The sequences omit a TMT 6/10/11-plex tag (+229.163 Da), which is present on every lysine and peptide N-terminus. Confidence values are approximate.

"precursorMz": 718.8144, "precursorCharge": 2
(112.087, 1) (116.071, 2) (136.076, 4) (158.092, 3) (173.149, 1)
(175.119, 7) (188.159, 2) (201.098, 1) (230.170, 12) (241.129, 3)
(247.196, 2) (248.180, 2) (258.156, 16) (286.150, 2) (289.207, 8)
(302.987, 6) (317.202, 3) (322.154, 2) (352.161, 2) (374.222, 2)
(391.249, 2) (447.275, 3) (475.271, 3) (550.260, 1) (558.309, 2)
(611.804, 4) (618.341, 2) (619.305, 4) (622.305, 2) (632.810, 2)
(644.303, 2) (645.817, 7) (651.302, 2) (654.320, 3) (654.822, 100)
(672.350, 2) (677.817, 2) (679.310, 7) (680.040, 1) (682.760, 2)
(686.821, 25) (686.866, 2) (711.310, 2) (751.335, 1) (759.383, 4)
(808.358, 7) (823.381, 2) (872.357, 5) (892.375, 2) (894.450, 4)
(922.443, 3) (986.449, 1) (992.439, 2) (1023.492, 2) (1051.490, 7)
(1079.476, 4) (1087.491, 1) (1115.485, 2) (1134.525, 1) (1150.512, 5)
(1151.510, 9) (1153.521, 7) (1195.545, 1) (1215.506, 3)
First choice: SGTM(+15.99)NSYEM(+15.99)R
Assignment confidence: 0.90
Modifications: oxidation on M4 and oxidation on M9
Formula: C54[13C]4H94N15[15N]O22S2
Monoisotopic mass: 1435.6275 Da
Error: -9.2 ppm
Explained intensity: 35%
Residues whose order the peaks leave open: N5-S6
Interpreted peaks: 175.119: y1, 322.154: y2, 317.202: b1, 374.222: b2, 475.271: b3, 622.305: b4, 823.381: b6, 986.449: b7, 1115.485: b8, 158.092: y1-NH3, 258.156: y2-CH4SO, 550.260: y4-CH4SO, 751.335: y6-CH4SO, 558.309: b4-CH4SO, 672.350: b5-CH4SO, 759.383: b6-CH4SO, 922.443: b7-CH4SO, 1051.490: b8-CH4SO, 289.207: a1, 447.275: a3, 1087.491: a8, 686.821: precursor-CH4SO++, 112.087: Imm-R-NH3, 136.076: Imm-Y, 230.170: intact tag

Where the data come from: Sampled organism(s): Equus caballus. Sample conditions: strain: Warmblood; material: gluteus medius muscle; mixed groups: myofibrillar myopathy and control horses in one TMT10 set; extract: RIPA buffer protein extract, tryptic peptides. Protease used: trypsin. Source instrument: Q Exactive HF.